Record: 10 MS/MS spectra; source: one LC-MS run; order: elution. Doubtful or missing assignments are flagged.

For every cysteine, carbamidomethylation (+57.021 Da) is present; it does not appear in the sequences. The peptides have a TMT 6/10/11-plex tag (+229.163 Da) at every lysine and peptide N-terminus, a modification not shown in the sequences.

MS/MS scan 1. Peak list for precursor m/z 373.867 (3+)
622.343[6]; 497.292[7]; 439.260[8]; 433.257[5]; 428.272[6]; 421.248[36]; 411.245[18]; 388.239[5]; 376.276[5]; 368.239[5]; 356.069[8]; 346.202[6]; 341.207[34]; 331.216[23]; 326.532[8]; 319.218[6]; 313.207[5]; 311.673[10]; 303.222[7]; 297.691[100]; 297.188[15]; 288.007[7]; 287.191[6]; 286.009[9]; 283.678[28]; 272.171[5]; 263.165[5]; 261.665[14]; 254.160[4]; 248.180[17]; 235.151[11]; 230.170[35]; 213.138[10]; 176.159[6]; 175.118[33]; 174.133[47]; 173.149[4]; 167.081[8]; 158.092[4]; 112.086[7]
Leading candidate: T[Phospho]PSPPRR
Confidence in the match: 70%
Alternative assignments: TPS[Phospho]PPRR (prob. 15%); SPT[Phospho]PRPR (prob. 10%)
Fragment annotation for the leading candidate: 112.086 imm(R-NH3); 158.092 y1-NH3; 175.118 y1; 230.170 intact tag; 263.165 y4++; 313.207 y2-H2O; 331.216 y2; 341.207 prec-H3PO4+++; 346.202 y6-H2O++; 411.245 y3-NH3; 428.272 y3; 497.292 b3-H3PO4

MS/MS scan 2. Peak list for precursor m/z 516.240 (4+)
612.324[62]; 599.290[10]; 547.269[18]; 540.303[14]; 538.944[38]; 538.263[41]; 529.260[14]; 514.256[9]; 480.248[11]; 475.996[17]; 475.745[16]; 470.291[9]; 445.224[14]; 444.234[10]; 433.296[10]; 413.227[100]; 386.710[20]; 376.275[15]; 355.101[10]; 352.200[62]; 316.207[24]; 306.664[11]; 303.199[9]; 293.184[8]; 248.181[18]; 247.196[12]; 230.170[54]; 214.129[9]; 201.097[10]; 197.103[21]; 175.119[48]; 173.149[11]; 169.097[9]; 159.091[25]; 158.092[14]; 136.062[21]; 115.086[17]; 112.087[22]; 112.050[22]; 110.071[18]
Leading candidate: TRTDS[Phospho]TSDGRPAWM[Oxidation]R
Confidence in the match: 70%
Alternative assignments: TRTDSTS[Phospho]DGRPAWM[Oxidation]R (prob. 10%); TRTDST[Phospho]SDGRPAWM[Oxidation]R (prob. 5%)
Positional isomers that this scan does not fully resolve.
Fragment annotation for the leading candidate: 112.087 imm(R-NH3); 158.092 y1-NH3; 159.091 imm(W); 175.119 y1; 230.170 intact tag; 352.200 b4++; 386.710 b5-H3PO4++; 413.227 y7-CH4SO++; 444.234 y3-CH4SO; 445.224 y7++; 470.291 b2-NH3; 538.263 b8-H3PO4++; 612.324 y5-CH4SO

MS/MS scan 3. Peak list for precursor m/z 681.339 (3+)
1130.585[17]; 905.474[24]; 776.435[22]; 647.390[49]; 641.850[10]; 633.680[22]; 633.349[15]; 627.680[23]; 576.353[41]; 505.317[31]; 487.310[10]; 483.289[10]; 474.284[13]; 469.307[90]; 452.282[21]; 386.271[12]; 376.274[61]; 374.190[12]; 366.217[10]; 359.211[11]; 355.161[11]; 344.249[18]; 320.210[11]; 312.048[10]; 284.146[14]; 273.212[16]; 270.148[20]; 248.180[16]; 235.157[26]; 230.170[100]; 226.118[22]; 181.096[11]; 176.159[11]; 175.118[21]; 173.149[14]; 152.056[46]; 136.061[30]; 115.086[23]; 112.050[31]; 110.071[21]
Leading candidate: RT[Phospho]PTM[Oxidation]PQEEAAEK
Confidence in the match: 99%
Alternative assignments: n/a
Fragment annotation: 226.118 PQ internal; 230.170 intact tag; 235.157 b2-H3PO4++; 284.146 b2++; 355.161 PQE internal; 374.190 b4-H2O++; 376.274 y1; 386.271 b1; 469.307 b2-H3PO4; 487.310 y2-H2O; 505.317 y2; 576.353 y3; 647.390 y4; 776.435 y5; 905.474 y6; 1130.585 y8

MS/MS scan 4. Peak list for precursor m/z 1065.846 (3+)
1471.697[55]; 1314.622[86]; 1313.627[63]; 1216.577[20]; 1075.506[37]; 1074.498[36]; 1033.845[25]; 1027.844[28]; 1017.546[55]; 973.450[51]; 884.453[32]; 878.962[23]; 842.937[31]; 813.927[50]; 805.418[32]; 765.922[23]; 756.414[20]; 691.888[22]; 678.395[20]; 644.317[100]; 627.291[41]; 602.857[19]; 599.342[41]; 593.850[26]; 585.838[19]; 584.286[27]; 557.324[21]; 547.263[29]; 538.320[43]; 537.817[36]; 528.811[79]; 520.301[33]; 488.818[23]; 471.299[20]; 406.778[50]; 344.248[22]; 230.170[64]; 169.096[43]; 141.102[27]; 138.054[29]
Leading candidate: RKS[Phospho]EDGTPAEDGTPAATGGSQPPSMGR
Confidence in the match: 99%
Alternative assignments: n/a
Fragment annotation: 141.102 PA-CO internal; 169.096 PA internal; 230.170 intact tag; 406.778 b3-H3PO4++; 471.299 b4-H3PO4++; 528.811 b5-H3PO4++; 547.263 y5; 557.324 b6-H3PO4++; 627.291 y6-NH3; 644.317 y6; 691.888 b9-H3PO4++; 756.414 b10-H3PO4++; 813.927 b11-H3PO4++; 973.450 y10; 1074.498 y11; 1075.506 y11 13C; 1216.577 y13; 1313.627 y14; 1314.622 y14 13C; 1471.697 y16

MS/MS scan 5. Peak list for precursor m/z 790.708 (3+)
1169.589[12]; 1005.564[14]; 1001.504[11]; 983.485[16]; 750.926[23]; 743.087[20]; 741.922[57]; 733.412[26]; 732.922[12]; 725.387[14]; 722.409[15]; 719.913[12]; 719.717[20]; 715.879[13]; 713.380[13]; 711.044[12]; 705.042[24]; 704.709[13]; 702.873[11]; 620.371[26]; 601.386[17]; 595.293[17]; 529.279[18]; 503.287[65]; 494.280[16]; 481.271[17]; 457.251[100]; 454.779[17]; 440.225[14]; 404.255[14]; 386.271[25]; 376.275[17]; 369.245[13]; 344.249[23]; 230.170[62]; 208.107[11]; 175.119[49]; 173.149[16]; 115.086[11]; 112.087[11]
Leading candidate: RPPGPTTS[Phospho]PASTSLSS[Phospho]PGQR
Confidence in the match: 55%
Alternative assignments: RPPGPTTS[Phospho]PASTSLS[Phospho]SPGQR (prob. 5%); RPPGPTTS[Phospho]PASTS[Phospho]LSSPGQR (prob. 5%)
Positional isomers that this scan does not fully resolve.
Fragment annotation for the leading candidate: 112.087 imm(R-NH3); 175.119 y1; 230.170 intact tag; 386.271 b1; 440.225 y4-NH3; 457.251 y4; 503.287 b8-H3PO4++; 620.371 b4-NH3; 1001.504 y10-H3PO4; 1005.564 b8-H3PO4; 1169.589 y12-H3PO4

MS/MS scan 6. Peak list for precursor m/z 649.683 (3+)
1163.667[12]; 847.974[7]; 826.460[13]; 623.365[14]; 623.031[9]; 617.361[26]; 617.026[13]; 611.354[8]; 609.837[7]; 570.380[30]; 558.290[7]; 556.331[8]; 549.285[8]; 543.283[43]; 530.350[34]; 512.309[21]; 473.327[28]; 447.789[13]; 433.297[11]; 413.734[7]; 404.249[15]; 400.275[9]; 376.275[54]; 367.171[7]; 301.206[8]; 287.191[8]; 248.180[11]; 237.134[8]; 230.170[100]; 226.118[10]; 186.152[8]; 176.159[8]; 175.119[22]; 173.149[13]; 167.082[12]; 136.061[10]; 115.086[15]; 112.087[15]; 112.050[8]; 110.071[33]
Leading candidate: ERT[Phospho]LDEAPRPPK
Confidence in the match: 90%
Alternative assignments: n/a
Fragment annotation: 112.087 imm(R-NH3); 230.170 intact tag; 376.275 y1; 413.734 b5-H3PO4++; 447.789 y6++; 473.327 y2; 512.309 y7++; 570.380 y3; 617.026 prec-H3PO4+++; 617.361 y9-H2O++; 826.460 b5-H3PO4

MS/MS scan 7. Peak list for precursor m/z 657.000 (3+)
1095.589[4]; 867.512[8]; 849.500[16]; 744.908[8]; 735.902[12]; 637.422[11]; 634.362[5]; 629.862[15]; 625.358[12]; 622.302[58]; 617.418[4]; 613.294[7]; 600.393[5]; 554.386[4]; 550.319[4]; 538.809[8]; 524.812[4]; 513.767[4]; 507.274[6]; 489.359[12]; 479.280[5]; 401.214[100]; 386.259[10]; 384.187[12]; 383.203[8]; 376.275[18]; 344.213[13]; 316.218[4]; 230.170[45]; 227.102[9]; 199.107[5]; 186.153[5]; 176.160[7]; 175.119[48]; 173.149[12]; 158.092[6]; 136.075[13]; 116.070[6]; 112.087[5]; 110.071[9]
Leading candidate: NYDPKVT[Phospho]PDPER
Confidence in the match: 99%
Alternative assignments: n/a
Fragment annotation: 112.087 imm(R-NH3); 136.075 imm(Y); 158.092 y1-NH3; 175.119 y1; 199.107 PE-CO internal; 227.102 PE internal; 230.170 intact tag; 316.218 a1; 344.213 b1; 383.203 y3-H2O; 384.187 y3-NH3; 401.214 y3; 479.280 a2; 507.274 b2; 538.809 b5++; 554.386 PKV internal; 613.294 y5; 622.302 b3; 625.358 y9-H3PO4++; 629.862 b7-H3PO4++; 735.902 b9-H3PO4++

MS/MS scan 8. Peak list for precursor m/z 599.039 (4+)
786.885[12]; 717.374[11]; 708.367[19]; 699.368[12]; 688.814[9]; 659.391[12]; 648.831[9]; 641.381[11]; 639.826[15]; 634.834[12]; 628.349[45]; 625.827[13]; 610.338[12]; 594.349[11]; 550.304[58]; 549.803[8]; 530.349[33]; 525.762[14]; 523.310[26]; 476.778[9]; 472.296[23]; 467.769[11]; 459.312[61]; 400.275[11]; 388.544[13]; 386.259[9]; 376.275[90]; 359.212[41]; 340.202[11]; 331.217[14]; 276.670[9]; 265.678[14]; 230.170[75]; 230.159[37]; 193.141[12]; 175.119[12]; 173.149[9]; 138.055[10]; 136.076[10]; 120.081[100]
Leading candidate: EISS[Phospho]PARPCSFEEAM[Oxidation]K
Confidence in the match: 75%
Alternative assignments: EIS[Phospho]SPARPCSFEEAM[Oxidation]K (prob. 20%)
Positional isomers that this scan does not fully resolve.
Fragment annotation for the leading candidate: 120.081 imm(F); 230.170 intact tag; 331.217 a1; 359.212 b1; 376.275 y1; 459.312 y2-CH4SO; 472.296 b2; 476.778 b7-H3PO4++; 523.310 y2; 525.762 b7++; 530.349 y3-CH4SO; 594.349 y3; 628.349 b4-H3PO4; 648.831 b10-H3PO4++; 659.391 y4-CH4SO; 688.814 b10-H2O++; 786.885 b12-H3PO4++

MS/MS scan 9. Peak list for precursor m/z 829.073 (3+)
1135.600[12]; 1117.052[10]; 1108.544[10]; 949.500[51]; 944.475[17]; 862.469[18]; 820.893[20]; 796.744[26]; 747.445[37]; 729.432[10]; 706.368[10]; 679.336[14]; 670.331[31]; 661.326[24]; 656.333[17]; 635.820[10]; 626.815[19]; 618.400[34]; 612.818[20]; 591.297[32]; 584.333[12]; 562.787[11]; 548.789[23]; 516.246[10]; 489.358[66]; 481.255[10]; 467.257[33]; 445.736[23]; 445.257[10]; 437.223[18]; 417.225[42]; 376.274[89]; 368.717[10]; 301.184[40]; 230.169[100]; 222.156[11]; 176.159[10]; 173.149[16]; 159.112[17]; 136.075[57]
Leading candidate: SQRYS[Phospho]GAYGASVSDEELK
Confidence in the match: 99%
Alternative assignments: n/a
Fragment annotation: 136.075 imm(Y); 230.169 intact tag; 301.184 b3++; 376.274 y1; 417.225 b5-H3PO4++; 445.257 b2; 445.736 b6-H3PO4++; 481.255 b7-H3PO4++; 489.358 y2; 562.787 b8-H3PO4++; 584.333 b3-NH3; 591.297 b9-H3PO4++; 618.400 y3; 626.815 b10-H3PO4++; 670.331 b11-H3PO4++; 729.432 y4-H2O; 747.445 y4; 820.893 b14-H3PO4++; 862.469 y5; 949.500 y6; 1135.600 y8

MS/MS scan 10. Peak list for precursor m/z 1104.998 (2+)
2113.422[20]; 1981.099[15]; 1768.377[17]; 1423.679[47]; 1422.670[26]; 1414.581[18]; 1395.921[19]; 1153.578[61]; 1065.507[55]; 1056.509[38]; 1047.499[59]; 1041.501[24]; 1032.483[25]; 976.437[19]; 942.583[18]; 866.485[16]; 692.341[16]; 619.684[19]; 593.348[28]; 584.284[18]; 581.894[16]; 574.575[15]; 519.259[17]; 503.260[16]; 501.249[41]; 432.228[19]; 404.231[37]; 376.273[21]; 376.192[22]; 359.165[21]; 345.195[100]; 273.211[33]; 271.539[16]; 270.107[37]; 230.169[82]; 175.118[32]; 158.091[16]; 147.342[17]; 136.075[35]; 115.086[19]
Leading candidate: DSSTS[Phospho]PGDYVLSVSENSR
Confidence in the match: 60%
Alternative assignments: DSST[Phospho]SPGDYVLSVSENSR (prob. 30%)
Positional isomers that this scan does not fully resolve.
Fragment annotation for the leading candidate: 136.075 imm(Y); 158.091 y1-NH3; 175.118 y1; 230.169 intact tag; 270.107 PGD internal; 345.195 b1; 359.165 y3-NH3; 376.192 y3; 404.231 a2; 432.228 b2; 501.249 b3-H2O; 519.259 b3; 1153.578 y10; 1422.670 y13

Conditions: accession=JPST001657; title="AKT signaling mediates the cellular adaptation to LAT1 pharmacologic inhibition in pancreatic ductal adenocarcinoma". The sample was sourced from Homo sapiens. The study asks how pancreatic cancer cells adapt to pharmacologic inhibition of the amino acid transporter LAT1. MIA PaCa-2 cells were treated with the LAT1 inhibitor JPH203, and a second experiment combined it with the AKT inhibitor MK-2206. Each experiment is one TMT-multiplexed set: the phosphoproteomics set was enriched by IMAC and run as several fractions, and the combination set was run as two runs. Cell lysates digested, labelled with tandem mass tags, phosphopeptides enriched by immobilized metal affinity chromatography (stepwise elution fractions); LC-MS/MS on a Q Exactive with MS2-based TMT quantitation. Enzyme: trypsin. Recorded on Q Exactive.